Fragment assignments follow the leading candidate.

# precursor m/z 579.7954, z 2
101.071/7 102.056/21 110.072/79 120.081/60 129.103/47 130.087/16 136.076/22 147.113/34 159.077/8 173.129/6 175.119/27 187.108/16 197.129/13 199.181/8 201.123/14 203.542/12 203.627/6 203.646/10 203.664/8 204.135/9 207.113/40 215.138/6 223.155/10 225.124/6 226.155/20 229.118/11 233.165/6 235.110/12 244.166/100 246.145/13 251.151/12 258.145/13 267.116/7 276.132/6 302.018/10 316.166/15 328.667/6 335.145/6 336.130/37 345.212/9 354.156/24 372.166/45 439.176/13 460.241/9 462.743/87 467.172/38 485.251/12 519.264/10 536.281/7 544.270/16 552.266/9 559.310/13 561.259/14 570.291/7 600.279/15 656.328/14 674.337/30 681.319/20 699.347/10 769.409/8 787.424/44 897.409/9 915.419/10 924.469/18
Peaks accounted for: 147.113 = y1 | 244.166 = y2 | 460.241 = y4 | 559.310 = y5 | 674.337 = y6 | 787.424 = y7 | 462.743 = y8(2+) | 536.281 = y9(2+) | 235.110 = b2 | 372.166 = b3 | 485.251 = b4 | 600.279 = b5 | 699.347 = b6 | 915.419 = b8 | 129.103 = y1-H2O | 130.087 = y1-NH3 | 226.155 = y2-H2O | 656.328 = y6-H2O | 328.667 = y6-H2O(2+) | 769.409 = y7-H2O | 354.156 = b3-H2O | 897.409 = b8-H2O | 207.113 = a2 | 187.108 = internal VS | 201.123 = internal LD-CO | 223.155 = internal HL-CO | 229.118 = internal LD | 251.151 = internal HL | 102.056 = imm. E | 110.072 = imm. H | 120.081 = imm. F
Proposed peptide: SFHLDVSEPK
Confidence: 99%
Cleavages seen: 8 of 9; Neutral mass: 1157.576 Da; Specificity: one end was not made by the enzyme; Residues the ladder does not order: S7-E8

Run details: Sample organism: Homo sapiens. Experimental condition: run type: pooled QC; method: Q Exactive HF-X, label-free data-dependent acquisition, unfractionated. The digesting enzyme was trypsin. The technique used to fragment the peptides was HCD.